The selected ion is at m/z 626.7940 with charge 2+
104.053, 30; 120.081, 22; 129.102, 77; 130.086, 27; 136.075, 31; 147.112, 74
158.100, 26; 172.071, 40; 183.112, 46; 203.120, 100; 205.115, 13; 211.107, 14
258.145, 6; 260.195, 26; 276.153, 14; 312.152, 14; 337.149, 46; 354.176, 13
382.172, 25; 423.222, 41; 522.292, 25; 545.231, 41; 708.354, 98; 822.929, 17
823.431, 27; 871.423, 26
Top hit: [Gln->pyro-Glu]-QVGNYGEVFEK
Probability correct: 0.99
Mods: cyclisation to pyroglutamate on the N-terminus
Molecular formula: C57H81N13O19
Monoisotopic mass: 1251.5772 Da
Intensity explained: 68%
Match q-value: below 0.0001
Source protein: Amino-acid ABC transporter-binding protein YhdW (yhdW, Q88NB5)
Protein's organism: Pseudomonas putida
Precursor neutral mass: 1251.573 Da
Residues whose order the peaks leave open: Q1-V2, G3-N4, G6-E7
Peak assignments:
120.08 → immonium F
129.10 → y1-H2O
130.09 → y1-NH3
136.08 → immonium Y
147.11 → y1
172.07 → internal-GN
183.11 → a2
211.11 → b2
258.15 → y2-H2O
276.15 → y2
354.18 → a4
382.17 → b4
423.22 → y3
522.29 → y4
545.23 → b5
708.35 → y6
871.42 → y7

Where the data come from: The sample is from Pseudomonas putida KT2440. Recorded for this sample: strain: PaW85 (KT2440 isogenic); material: whole cells; genotype: rluA deletion; medium: M9 glucose + casamino acids; time: mid-log phase. The protease used was trypsin. The instrument was LTQ Orbitrap XL.